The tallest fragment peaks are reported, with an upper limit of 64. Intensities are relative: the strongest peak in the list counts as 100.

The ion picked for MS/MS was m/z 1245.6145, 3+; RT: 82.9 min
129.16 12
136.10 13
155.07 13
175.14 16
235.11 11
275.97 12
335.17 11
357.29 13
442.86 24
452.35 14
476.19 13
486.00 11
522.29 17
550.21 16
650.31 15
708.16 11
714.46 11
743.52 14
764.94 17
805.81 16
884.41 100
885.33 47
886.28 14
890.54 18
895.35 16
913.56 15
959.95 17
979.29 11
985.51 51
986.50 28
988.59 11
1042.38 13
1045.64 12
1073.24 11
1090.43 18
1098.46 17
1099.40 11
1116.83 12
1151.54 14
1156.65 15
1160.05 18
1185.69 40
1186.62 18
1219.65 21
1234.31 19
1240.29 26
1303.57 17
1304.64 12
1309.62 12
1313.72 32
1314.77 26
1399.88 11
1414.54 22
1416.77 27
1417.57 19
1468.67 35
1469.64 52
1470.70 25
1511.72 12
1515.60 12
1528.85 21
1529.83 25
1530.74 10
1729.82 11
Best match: GPFTTDSHQNFALSFQLTDVNTGASLTPHQTFVR - confident
Formula: C166H248N46O53; Monoisotopic mass: 3733.8125 Da; Matched intensity: 57%; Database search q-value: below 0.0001; Observed mass: 3733.822 Da; Order not fixed by the main ion series: G1-P2, F3-S7, H8-A12, F15-Q16, L17-V20, P28-H29, T31-V33
What each peak is:
| m/z | ion |
|---|---|
| 155.07 | b2 |
| 175.14 | y1 |
| 442.86 | y7^2 |
| 476.19 | a5 |
| 522.29 | y4 |
| 650.31 | y5 |
| 708.16 | y13^2 |
| 764.94 | y14^2 |
| 884.41 | y7 |
| 885.33 | y7 iso1 |
| 913.56 | y17-H2O^2 |
| 979.29 | y18^2 |
| 985.51 | y8 |
| 986.50 | y8 iso1 |
| 1045.64 | b19-H2O^2 |
| 1098.46 | y9 |
| 1099.40 | y9 iso1 |
| 1116.83 | y20^2 |
| 1160.05 | y21^2 |
| 1185.69 | y10 |
| 1186.62 | y10 iso1 |
| 1240.29 | b23^2 |
| 1303.57 | b12 |
| 1304.64 | b12 iso1 |
| 1313.72 | y12 |
| 1314.77 | y12 iso1 |
| 1414.54 | y13 |
| 1416.77 | b13 |
| 1511.72 | y14-NH3 |
| 1515.60 | y27^2 |
| 1528.85 | y14 |

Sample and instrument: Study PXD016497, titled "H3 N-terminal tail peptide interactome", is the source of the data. The sample analysed here came from Xenopus laevis. Recorded for this sample: material: egg extract; extract: biotinylated H3.3 N-terminal tail peptide pull-down, streptavidin beads. Digestion of the proteins employed trypsin. Measured on Orbitrap Fusion (HCD). The fragment scans are low resolution (about ±0.5 m/z).